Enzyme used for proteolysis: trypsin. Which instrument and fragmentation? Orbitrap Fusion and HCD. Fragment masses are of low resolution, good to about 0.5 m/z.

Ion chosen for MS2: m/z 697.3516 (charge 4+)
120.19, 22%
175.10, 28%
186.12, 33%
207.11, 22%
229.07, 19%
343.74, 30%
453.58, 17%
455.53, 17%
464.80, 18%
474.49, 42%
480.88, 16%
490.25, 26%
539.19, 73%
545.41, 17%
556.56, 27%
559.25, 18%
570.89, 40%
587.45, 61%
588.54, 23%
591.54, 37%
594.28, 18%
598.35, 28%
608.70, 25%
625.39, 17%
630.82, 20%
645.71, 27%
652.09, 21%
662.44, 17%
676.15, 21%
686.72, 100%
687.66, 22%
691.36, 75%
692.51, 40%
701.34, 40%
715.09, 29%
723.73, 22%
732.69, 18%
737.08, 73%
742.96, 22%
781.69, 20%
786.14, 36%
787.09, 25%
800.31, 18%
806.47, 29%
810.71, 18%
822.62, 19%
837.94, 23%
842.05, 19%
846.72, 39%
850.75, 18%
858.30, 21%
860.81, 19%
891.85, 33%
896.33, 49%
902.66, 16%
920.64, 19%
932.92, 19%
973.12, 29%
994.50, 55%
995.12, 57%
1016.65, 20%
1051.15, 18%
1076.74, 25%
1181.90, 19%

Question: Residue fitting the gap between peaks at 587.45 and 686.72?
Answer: The interval measures 99.27 and matches valine (V), residue mass 99.07.

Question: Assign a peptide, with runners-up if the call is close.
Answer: [Carbamyl]-YDSVHGRFPAEVAVEGDDIVINGKR (85%)

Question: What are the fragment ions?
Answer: 175.10 y1, 474.49 y4, 587.45 y5, 686.72 y6, 608.70 y11(2+), 742.96 y14(2+), 891.85 y17(2+), 715.09 y20(3+), 207.11 b1, 652.09 b11(2+), 737.08 b13(2+), 625.39 b17(3+), 994.50 b18(2+), 1051.15 b19(2+), 781.69 y7-H2O, 842.05 b15-H2O(2+), 701.34 b19(3+) or b12(2+), 120.19 immonium F, 588.54 y5 13C, 687.66 y6 13C

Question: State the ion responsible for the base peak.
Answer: m/z 686.72: y6, the last 6 residues (VINGKR), charge 1+.

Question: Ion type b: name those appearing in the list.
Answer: b1, b11, b13, b17, b18 and b19.

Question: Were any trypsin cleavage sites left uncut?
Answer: 2, after R7 and K24.

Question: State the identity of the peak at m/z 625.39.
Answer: Identity of m/z 625.39: b17(3+) - the first 17 residues (YDSVHGRFPAEVAVEGD), charge 3+.